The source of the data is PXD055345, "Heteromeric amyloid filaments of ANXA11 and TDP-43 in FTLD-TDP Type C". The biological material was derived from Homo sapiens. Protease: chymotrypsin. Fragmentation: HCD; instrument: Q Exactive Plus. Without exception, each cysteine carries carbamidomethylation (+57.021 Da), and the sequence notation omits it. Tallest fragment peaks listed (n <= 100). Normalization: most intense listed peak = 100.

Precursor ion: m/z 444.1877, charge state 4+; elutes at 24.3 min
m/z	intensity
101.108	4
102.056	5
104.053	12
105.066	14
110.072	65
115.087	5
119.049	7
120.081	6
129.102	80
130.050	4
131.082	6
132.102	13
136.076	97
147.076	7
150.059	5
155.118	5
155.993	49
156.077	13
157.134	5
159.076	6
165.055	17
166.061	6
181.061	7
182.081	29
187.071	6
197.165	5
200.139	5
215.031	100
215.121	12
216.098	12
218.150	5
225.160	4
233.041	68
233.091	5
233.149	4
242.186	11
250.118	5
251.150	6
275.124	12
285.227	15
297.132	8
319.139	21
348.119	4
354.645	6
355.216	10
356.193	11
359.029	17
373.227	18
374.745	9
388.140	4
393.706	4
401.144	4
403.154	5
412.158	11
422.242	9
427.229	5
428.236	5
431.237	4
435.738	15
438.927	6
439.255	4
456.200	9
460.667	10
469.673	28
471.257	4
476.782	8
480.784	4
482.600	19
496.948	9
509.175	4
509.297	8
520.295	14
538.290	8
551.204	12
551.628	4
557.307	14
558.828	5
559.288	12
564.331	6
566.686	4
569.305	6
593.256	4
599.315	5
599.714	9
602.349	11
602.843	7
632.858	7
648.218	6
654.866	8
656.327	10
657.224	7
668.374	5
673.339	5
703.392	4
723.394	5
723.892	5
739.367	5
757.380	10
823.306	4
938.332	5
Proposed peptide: KLMADNYDDDHHHY - very high, 99%
Mods: none | Calculated mass: 1772.7213 Da | Error: +0.2 ppm | Precursor neutral mass: 1772.722 Da | Cleavage: one end was not made by the enzyme
Marked peaks:
m/z 101.108: a1
m/z 104.053: imm. M
m/z 110.072: imm. H
m/z 136.076: imm. Y
m/z 182.081: y1
m/z 225.160: b2-NH3
m/z 242.186: b2
m/z 297.132: y4 2+
m/z 319.139: y2
m/z 354.645: y5 2+
m/z 355.216: b3-H2O
m/z 373.227: b3
m/z 403.154: y6-H2O 2+
m/z 412.158: y6 2+
m/z 456.200: y3
m/z 460.667: y7-H2O 2+
m/z 469.673: y7 2+
m/z 551.204: y8 2+
m/z 559.288: b5
m/z 593.256: y4
m/z 599.714: y9-NH3 2+
m/z 657.224: y10-NH3 2+
m/z 673.339: b6
m/z 823.306: y6
m/z 938.332: y7